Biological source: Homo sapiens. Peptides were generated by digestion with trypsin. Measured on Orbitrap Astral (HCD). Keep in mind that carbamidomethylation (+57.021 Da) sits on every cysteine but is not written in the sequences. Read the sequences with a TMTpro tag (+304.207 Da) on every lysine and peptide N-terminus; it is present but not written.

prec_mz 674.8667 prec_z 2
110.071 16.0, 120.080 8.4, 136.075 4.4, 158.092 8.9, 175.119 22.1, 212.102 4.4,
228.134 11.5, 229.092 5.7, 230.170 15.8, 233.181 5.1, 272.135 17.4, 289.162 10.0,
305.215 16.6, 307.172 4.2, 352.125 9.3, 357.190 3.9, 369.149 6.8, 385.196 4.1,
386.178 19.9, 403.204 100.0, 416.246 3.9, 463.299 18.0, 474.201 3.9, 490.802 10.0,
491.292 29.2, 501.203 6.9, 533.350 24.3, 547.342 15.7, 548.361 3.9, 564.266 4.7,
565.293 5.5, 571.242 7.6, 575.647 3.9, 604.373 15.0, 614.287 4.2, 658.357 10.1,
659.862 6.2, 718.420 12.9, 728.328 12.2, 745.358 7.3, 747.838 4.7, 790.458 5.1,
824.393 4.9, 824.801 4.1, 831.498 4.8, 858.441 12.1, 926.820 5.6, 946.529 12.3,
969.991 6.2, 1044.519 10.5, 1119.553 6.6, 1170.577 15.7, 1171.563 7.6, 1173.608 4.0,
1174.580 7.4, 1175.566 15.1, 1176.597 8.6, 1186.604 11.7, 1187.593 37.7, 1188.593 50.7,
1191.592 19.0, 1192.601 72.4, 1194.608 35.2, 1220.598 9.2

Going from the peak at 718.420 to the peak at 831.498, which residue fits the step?
With a residue mass of 113.084, leucine or isoleucine (L/I) matches the gap of 113.078.

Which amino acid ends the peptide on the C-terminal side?
Residue: arginine (R).

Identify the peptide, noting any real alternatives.
WINLDNNR [very high, 99%]

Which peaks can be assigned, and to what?
- y1, 175.119
- y2, 289.162
- y3, 403.204
- y6, 745.358
- y7, 858.441
- b1, 491.292
- b2, 604.373
- b3, 718.420
- b4, 831.498
- b5, 946.529
- y1-NH3, 158.092
- y2-NH3, 272.135
- y3-H2O, 385.196
- y3-NH3, 386.178
- y4-NH3, 501.203
- y5-NH3, 614.287
- y6-NH3, 728.328
- a1, 463.299
- whole tag, 305.215

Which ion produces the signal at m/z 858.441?
m/z 858.441 = y7; the last 7 residues (INLDNNR), charge 1+.

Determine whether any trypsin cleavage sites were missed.
Missed sites: 0.

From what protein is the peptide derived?
Prolargin (PRELP, P51888), residues 130 to 137.